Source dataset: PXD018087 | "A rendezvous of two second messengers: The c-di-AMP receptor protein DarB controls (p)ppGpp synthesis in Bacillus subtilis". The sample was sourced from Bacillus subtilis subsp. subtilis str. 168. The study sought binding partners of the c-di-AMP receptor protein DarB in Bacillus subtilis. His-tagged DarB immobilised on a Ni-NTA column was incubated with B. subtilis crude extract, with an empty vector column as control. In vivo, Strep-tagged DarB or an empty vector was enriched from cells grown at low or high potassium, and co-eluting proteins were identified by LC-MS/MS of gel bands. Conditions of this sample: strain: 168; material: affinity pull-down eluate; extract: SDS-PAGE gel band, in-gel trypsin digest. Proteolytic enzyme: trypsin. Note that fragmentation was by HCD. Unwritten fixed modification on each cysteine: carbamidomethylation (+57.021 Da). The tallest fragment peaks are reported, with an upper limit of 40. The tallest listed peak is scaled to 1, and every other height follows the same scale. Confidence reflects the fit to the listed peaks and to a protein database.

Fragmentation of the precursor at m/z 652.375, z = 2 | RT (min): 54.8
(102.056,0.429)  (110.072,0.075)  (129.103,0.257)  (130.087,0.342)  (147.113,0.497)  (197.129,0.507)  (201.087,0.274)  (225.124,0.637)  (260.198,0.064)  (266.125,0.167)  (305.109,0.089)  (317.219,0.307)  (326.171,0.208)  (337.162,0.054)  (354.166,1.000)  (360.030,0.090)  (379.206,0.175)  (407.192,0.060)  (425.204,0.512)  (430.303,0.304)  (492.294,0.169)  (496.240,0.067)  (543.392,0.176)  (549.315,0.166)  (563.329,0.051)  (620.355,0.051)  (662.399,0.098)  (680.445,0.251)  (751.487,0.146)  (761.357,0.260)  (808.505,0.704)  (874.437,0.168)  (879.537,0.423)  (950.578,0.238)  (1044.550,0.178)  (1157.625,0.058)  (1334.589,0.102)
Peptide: KANPNVSYLGLK
Match probability: 90%
Molecular formula: C59H98N16O17
Calculated monoisotopic mass: 1302.7296 Da
From protein: Phosphomethylpyrimidine synthase (thiC, A0AAP1E5Q8)
Species: Bacillus subtilis
Order taken from the database: K1-Y8
Annotated peaks: 129.103 [y1-H2O]; 130.087 [y1-NH3]; 147.113 [y1]; 260.198 [y2]; 317.219 [y3]; 430.303 [y4]; 662.399 [y6-H2O]; 874.437 [b8]; 1044.550 [b10]; 1157.625 [b11]